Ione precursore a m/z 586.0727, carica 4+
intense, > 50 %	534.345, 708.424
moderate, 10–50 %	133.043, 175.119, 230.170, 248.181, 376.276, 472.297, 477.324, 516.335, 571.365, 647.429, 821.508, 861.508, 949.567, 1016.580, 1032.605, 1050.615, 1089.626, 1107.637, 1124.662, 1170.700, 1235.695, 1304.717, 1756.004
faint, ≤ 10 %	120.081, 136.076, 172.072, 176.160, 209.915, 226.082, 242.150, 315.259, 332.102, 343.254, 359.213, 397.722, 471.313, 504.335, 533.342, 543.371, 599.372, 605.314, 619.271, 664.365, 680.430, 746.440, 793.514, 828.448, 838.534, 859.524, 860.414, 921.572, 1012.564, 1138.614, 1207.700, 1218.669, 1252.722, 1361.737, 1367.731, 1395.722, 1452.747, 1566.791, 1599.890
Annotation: 534.345 is y3; 708.424 is b4; 571.365 is b3; 949.567 is b6; 230.170 is cleaved tag; 1235.695 is b9; 376.276 is y1; 821.508 is b5; 1107.637 is b8; 647.429 is y4; 1032.605 is b7-H2O; 472.297 is b2; 477.324 is y2; 516.335 is y3-H2O; 1089.626 is b8-H2O; 1050.615 is b7; 133.043 is imm(C(cam)); 332.102 is internal-C(+57.02)GN; 1207.700 is a9; 359.213 is b1; 680.430 is a4; 921.572 is a6; 1452.747 is b11; 1566.791 is b12; 1367.731 is a10; 1395.722 is b10; 793.514 is a5; 172.072 is internal-GN; 1218.669 is b9-NH3; 242.150 is internal-IQ; 543.371 is a3
Assignment: (+229.16)-EIVHIQTGQC(+57.02)GNQIGTK(+229.16), 50%; alternatively (+229.16)-EIVHLQTGQC(+57.02)GNQIGTK(+229.16), 50%
I/L variants: identical fragment masses.
Observed mass: 2340.262 Da

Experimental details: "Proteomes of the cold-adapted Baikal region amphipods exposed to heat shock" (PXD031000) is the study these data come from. The study compares the proteome response to acute heat shock in three amphipod species, two cold-adapted endemics and one widespread Holarctic species. Animals acclimated at 6 °C were exposed to 24.6 °C or kept at 6 °C for 24 h, with additional pre-exposure controls and a pooled reference, multiplexed by TMT 10-plex labelling. Conditions of this sample: organism: Eulimnogammarus verrucosus; material: whole body; mixed conditions: heat shock (24.6 °C, 24 h), control 6 °C before and after exposition, pooled reference. enzyme=trypsin. The data come from Q Exactive. The peak lists were processed by MaxQuant, which moves fragments of known charge to their 1+ m/z.